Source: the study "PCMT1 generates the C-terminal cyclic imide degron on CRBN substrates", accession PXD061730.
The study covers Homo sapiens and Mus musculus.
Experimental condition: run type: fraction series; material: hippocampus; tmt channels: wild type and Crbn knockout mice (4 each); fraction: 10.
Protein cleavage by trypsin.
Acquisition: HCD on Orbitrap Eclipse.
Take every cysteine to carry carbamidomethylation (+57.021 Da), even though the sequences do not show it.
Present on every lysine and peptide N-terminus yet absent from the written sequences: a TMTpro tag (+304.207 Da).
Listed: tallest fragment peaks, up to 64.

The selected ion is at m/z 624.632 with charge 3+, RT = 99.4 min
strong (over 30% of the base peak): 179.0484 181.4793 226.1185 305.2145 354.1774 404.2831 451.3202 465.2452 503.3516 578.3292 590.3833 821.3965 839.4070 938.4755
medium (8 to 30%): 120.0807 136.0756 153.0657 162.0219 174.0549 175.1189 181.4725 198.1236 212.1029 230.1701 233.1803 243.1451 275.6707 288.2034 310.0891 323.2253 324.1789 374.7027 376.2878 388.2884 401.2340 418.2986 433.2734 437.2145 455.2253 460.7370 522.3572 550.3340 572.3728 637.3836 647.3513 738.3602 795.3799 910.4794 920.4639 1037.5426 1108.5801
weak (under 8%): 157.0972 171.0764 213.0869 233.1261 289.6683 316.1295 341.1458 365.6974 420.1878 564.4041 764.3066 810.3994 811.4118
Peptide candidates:
1. CICTVVAPQQTMC, very high, 99%
Chemical formula: C70[13C]7H131N19[15N]2O24S4 | Monoisotopic mass: 1870.8734 Da | Explained intensity: 44% | Cleavages seen: 9 of 12 | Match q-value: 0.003 | Measured neutral mass: 1870.874 Da | Specificity: one end was not made by the enzyme | Order not fixed by the main ion series: P8-T11
Fragment assignments:
- y1, 179.05
- intact tag, 305.21
- y2, 310.09
- int. PQQ, 354.18
- int. PQQT, 455.23
- b1, 465.25
- a2, 550.33
- b2, 578.33
- b3, 738.36
- y6, 764.31
- a4, 811.41
- b4-H2O, 821.40
- b4, 839.41
- a5, 910.48
- b5-H2O, 920.46
- b5, 938.48
- b6, 1037.54
- b7, 1108.58